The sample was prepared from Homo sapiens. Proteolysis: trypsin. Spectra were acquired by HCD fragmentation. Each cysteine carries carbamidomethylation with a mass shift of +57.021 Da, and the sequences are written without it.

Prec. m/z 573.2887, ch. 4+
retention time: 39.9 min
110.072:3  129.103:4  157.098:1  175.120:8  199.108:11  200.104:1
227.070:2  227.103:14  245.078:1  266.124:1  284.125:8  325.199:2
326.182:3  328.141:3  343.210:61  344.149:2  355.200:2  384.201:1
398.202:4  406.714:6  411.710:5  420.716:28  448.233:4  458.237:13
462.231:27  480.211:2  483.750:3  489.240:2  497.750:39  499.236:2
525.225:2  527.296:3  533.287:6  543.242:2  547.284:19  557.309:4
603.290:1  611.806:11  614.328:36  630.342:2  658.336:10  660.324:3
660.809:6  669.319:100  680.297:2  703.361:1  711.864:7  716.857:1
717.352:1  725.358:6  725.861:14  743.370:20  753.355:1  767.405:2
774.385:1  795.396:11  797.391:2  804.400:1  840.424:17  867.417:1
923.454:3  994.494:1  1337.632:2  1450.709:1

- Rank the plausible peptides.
  REQLMHQAVEDLPEGVDPAR, high

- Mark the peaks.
  b11(2+) at 669.319, y3 at 343.210, b8(2+) at 497.750, y6 at 614.328, y8(2+) at 420.716, b7(2+) at 462.231, y7 at 743.370, b9(2+) at 547.284, y8 at 840.424, internal-PE at 227.103, b12(2+) at 725.861, y4 at 458.237, b10(2+) at 611.806, internal-PE-28 at 199.108, b6 at 795.396, b5 at 658.336, y1 at 175.120, internal-PEG at 284.125, b11-17(2+) at 660.809, y7-18 at 725.358, y8-18(2+) at 411.710, y5 at 557.309, b6(2+) at 398.202, internal-GV-28 at 129.103, immonium H at 110.072, y3-17 at 326.182, b7 at 923.454, b4 at 527.296, y3-18 at 325.199, b11 at 1337.632, b8-17(2+) at 489.240, internal-VED at 344.149, a6 at 767.405, a5 at 630.342, b12 at 1450.709, b8 at 994.494, internal-ED at 245.078, b13(2+) at 774.385, b12-17(2+) at 717.352, internal-GV at 157.098, internal-HQ at 266.124, b10-17(2+) at 603.290, b12-18(2+) at 716.857, internal-QA at 200.104, b15(2+) at 867.417